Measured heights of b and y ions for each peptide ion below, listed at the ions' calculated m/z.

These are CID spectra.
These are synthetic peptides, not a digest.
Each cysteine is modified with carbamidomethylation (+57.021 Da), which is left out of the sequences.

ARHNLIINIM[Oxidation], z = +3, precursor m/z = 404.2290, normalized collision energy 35
166.053 (0.28)(y1) 279.137 (0.12)(y2) 296.669 (0.07)(b5^2) 353.211 (0.04)(b6^2) 393.180 (0.12)(y3) 409.753 (0.02)(b7^2)
466.775 (0.56)(b8^2) 506.264 (0.02)(y4) 523.317 (1.00)(b9^2) 592.331 (0.01)(b5) 619.348 (0.02)(y5) 705.415 (0.02)(b6)